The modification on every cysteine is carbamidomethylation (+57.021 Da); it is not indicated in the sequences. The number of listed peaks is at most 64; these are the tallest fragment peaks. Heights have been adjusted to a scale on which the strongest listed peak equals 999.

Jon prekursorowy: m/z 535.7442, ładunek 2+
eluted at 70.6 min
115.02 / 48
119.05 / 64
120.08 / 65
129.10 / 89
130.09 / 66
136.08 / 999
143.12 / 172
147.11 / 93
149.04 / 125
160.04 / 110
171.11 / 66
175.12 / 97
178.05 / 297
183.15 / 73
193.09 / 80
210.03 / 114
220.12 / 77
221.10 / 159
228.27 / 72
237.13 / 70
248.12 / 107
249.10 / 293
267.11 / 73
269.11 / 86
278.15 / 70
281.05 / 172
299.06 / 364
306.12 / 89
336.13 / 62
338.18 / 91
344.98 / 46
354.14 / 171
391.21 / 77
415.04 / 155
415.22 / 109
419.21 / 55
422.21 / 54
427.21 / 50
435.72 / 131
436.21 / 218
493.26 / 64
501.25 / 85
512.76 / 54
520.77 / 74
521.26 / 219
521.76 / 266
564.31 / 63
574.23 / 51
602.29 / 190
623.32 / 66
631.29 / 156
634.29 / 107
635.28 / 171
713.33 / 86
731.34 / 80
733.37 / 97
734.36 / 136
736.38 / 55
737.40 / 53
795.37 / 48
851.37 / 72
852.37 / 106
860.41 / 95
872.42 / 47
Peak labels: 175.12 = y1, 338.18 = y2, 501.25 = y3, 602.29 = y4, 731.34 = y5, 713.33 = y5-H2O, 136.08 = immonium Y
Call: (pyro)-QDLETYYR
Confidence: very strong
Alternatives: none found
Mods: cyclisation to pyroglutamate on the N-terminus
Formula: C48H67N11O17
Theoretical neutral mass: 1069.4716 Da
Precursor mass error: +2.1 ppm
Matched intensity: 21%
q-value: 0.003
Stretches of unproven order: Q1-L3

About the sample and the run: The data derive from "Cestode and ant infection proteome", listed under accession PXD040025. The sample is from Temnothorax nylanderi. The study asks how the cestode Anomotaenia brevis changes its ant intermediate host Temnothorax nylanderi, which lives longer and changes behaviour and colour when infected. Haemolymph proteomes of infected ants and uninfected ants were compared to find parasite-secreted proteins and shifts in host proteins. The protein sample was treated with trypsin for digestion. MS instrument: Q Exactive HF | fragmentation: HCD.